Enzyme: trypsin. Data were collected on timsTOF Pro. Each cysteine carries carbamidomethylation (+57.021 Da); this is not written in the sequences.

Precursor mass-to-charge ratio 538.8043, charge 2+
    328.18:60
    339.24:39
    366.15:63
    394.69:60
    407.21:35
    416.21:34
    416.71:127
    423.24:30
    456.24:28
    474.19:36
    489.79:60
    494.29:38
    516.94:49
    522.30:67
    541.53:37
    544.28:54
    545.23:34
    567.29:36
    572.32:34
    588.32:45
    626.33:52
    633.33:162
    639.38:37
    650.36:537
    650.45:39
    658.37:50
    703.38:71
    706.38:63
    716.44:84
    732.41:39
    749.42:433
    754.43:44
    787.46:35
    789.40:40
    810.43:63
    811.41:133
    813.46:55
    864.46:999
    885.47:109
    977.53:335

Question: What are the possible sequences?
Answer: VIDVQVFTR (confidence 99%)

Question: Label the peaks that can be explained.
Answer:
m/z 328.18: b3
m/z 423.24: y3
m/z 522.30: y4
m/z 633.33: y5-NH3
m/z 650.36: y5
m/z 732.41: y6-NH3
m/z 749.42: y6
m/z 864.46: y7
m/z 885.47: b8-NH3
m/z 977.53: y8

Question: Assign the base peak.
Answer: Peak at m/z 864.46, assigned y7: the last 7 residues (DVQVFTR), charge 1+.

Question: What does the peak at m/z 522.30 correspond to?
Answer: The m/z 522.30 peak is y4, meaning the last 4 residues (VFTR), charge 1+.